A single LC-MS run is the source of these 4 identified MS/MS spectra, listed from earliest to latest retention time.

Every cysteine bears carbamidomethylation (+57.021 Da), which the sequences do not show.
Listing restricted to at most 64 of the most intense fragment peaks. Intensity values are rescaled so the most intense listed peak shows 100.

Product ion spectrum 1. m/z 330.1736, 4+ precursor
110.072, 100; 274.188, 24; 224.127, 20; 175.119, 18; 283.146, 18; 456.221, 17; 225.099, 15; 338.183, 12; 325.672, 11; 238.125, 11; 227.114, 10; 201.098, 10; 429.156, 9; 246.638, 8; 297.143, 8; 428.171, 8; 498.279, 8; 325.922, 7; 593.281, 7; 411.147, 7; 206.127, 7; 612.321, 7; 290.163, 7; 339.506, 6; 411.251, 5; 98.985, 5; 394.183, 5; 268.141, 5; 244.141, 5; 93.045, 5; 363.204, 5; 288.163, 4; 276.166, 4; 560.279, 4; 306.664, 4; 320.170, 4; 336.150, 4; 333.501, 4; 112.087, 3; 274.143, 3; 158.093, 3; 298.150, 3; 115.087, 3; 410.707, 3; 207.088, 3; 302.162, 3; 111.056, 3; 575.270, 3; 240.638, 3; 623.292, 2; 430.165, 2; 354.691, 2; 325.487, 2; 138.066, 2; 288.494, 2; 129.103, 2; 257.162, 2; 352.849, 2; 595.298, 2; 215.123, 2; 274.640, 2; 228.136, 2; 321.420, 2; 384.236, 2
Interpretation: SRPDHLNSHVR
How sure: 90%
Not ruled out: none
Peaks accounted for: y1 (175.12), y2 (274.19), y3 (411.25), y3++ (206.13), y4 (498.28), y5 (612.32), y5++ (306.66), y6++ (363.20), y7+++ (288.16), b2 (244.14), b4 (456.22), b5 (593.28), b5++ (297.14), b7++ (410.71), b7+++ (274.14), y1-NH3 (158.09), y2-NH3 (257.16), y4-H2O++ (240.64), y5-NH3 (595.30), y5-NH3++ (298.15), y6-NH3++ (354.69), b2-NH3 (227.11), b5-H2O (575.27), p-H2O++++ (325.67), p-NH3++++ (325.92), SH-H2O internal (207.09), SH internal (225.10), LN internal (228.14), imm(H) (110.07), imm(R-NH3) (112.09)

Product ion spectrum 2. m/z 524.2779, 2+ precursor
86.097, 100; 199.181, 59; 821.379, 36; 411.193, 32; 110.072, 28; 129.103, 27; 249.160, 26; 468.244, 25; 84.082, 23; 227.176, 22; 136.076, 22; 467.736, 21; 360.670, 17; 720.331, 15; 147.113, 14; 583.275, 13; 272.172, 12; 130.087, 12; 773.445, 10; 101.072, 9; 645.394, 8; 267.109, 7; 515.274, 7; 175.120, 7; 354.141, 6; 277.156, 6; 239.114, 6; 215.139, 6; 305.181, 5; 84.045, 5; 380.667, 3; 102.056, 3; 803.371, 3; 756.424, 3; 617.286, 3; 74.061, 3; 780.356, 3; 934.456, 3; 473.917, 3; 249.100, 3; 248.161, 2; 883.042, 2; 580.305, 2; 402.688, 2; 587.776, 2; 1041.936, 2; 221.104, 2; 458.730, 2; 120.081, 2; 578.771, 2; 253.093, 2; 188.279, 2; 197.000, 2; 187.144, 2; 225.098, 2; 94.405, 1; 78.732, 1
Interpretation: ILTHDYGTK
How sure: 99%
Not ruled out: none
Peaks accounted for: y1 (147.11), y2 (248.16), y3 (305.18), y4 (468.24), y5 (583.28), y6 (720.33), y6++ (360.67), y7 (821.38), y7++ (411.19), y8 (934.46), y8++ (467.74), b2 (227.18), b5 (580.31), y1-H2O (129.10), y1-NH3 (130.09), y7-H2O (803.37), y8-H2O++ (458.73), a2 (199.18), p-H2O++ (515.27), LT-CO internal (187.14), LT internal (215.14), TH-H2O internal (221.10), HD-CO internal (225.10), TH internal (239.11), HD internal (253.09), THD internal (354.14), imm(T) (74.06), imm(K-NH3) (84.08), imm(L/I) (86.10), imm(H) (110.07), imm(Y) (136.08)

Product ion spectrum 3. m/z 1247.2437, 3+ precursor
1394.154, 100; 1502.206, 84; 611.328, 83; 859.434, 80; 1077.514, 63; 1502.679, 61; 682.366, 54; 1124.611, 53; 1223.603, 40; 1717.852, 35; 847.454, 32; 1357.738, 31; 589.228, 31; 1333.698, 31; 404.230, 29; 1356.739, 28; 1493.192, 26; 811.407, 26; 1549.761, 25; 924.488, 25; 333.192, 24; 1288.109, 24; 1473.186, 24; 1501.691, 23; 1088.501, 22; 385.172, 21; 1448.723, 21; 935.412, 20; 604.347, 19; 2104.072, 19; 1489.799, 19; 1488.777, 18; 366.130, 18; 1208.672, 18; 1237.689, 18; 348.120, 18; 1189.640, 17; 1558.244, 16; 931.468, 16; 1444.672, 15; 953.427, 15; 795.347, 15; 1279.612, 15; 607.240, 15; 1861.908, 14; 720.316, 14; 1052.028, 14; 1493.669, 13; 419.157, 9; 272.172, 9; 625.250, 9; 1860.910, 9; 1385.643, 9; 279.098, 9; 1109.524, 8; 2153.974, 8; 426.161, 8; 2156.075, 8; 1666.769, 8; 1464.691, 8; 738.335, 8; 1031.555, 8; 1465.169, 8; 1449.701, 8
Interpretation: SASYSELGGTPDEPMDLEGAEDNHLSLLEAPGGQPR
How sure: 99%
Not ruled out: none
Peaks accounted for: y2 (272.17), y6 (611.33), y7 (682.37), y8 (811.41), y9 (924.49), y11 (1124.61), y12 (1237.69), y14 (1488.78), y18 (1860.91), y20++ (1052.03), y21++ (1109.52), y23++ (1223.60), y24++ (1288.11), y26++ (1394.15), y27++ (1444.67), y28++ (1473.19), y29++ (1501.69), y30++ (1558.24), b6 (625.25), b7 (738.34), b8 (795.35), b10 (953.43), b28++ (1465.17), y13-H2O (1356.74), y13-NH3 (1357.74), y24-NH3++ (1279.61), y26-NH3++ (1385.64), y28-NH3++ (1464.69), y29-NH3++ (1493.19), b6-H2O (607.24), b7-H2O (720.32), b10-H2O (935.41), y18 iso1 (1861.91)

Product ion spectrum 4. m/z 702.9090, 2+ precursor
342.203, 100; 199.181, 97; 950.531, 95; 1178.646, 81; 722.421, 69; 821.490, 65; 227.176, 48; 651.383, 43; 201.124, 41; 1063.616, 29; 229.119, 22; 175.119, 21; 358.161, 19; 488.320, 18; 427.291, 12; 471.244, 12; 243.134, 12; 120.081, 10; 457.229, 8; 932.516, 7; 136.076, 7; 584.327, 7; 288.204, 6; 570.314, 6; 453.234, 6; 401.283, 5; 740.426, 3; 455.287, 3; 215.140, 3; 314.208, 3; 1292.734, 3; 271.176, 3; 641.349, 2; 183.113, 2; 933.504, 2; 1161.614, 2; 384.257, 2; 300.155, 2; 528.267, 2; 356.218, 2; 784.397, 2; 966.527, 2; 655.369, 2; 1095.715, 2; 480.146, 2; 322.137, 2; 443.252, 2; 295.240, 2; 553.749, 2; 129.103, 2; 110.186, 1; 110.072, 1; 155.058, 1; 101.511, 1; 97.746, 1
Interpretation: LLDIEVAYSLLR
How sure: 99%
Not ruled out: none
Peaks accounted for: y1 (175.12), y2 (288.20), y4 (488.32), y5 (651.38), y6 (722.42), y7 (821.49), y8 (950.53), y9 (1063.62), y10 (1178.65), b2 (227.18), b3 (342.20), b4 (455.29), b5 (584.33), y2-NH3 (271.18), y3-NH3 (384.26), y8-H2O (932.52), y8-NH3 (933.50), y10-NH3 (1161.61), a2 (199.18), a3 (314.21), a4 (427.29), SL-H2O internal (183.11), SL internal (201.12), IE-CO internal (215.14), LD internal (229.12), IE internal (243.13), EVA internal (300.16), AYS internal (322.14), DIE internal (358.16), DIEV internal (457.23), LDIE internal (471.24), imm(Y) (136.08)

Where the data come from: The origin of the sample is Homo sapiens. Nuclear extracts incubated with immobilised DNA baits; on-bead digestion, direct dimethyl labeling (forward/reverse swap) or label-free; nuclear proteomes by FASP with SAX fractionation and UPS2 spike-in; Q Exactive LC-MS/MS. The sample: treatment: SP1 motif DNA; method: label-free. Tandem mass spectra were obtained by HCD.